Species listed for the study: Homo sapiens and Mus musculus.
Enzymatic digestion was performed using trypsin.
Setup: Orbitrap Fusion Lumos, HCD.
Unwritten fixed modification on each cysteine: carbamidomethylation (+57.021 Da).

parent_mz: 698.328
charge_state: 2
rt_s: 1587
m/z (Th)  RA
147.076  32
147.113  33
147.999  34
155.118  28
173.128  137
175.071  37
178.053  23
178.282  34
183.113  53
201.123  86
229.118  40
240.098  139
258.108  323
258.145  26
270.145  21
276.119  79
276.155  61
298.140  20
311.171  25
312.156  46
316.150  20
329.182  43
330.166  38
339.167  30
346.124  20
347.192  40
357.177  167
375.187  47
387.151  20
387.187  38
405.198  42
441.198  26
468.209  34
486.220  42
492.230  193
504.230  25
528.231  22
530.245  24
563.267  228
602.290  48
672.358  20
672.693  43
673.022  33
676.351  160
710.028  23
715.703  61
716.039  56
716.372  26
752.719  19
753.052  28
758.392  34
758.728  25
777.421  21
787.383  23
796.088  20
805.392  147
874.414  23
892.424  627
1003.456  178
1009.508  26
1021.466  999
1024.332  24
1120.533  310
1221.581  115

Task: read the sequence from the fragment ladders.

Precursor (2+) at m/z 698.328: neutral mass 1394.641 Da.

Reading from the C-terminal end, the y series starts at water plus a proton (19.018):
y1 147.113: +128.095 = K
y2 276.155: +129.042 = E
y3 405.198: +129.043 = E
y4 492.230: +87.032 = S
y5 563.267: +71.037 = A
y6 676.351: +113.084 = L/I
y7 805.392: +129.041 = E
y8 892.424: +87.032 = S
y9 1021.466: +129.042 = E
y10 1120.533: +99.067 = V
y11 1221.581: +101.048 = T
Between the last y ion and the whole peptide (MH+): 174.07 = maybe S + S

The b series goes from the N-terminus, and its starting value is a proton (1.007):
b2 175.071: +174.064 = maybe S + S
b3 276.119: +101.048 = T
b4 375.187: +99.068 = V
b5 504.230: +129.043 = E

From these steps alone: (174.064 Da)TVESELASEEK. Leu and Ile weigh the same, so both are written L.

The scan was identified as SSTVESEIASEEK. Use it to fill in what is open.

Gap 174.064 -> SS (174.064)
Whole peptide: calculated 1394.641 Da, measured 1394.641.

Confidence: 0.99
Identified fragments: 147.076: a2, 147.113: y1, 173.128: int TV-CO, 175.071: b2, 183.113: int TV-H2O, 201.123: int TV, 229.118: int VE, 258.108: b3-H2O, 258.145: y2-H2O, 276.119: b3, 276.155: y2, 298.140: int VES-H2O, 316.150: int VES, 330.166: y6-NH3(2+), 346.124: int ESE, 347.192: a4, 357.177: b4-H2O, 375.187: b4, 387.187: y3-H2O, 405.198: y3, 486.220: b5-H2O, 492.230: y4, 504.230: b5, 563.267: y5, 602.290: y11-H2O(2+), 676.351: y6, 787.383: y7-H2O, 805.392: y7, 874.414: y8-H2O, 892.424: y8, 1003.456: y9-H2O, 1021.466: y9, 1120.533: y10, 1221.581: y11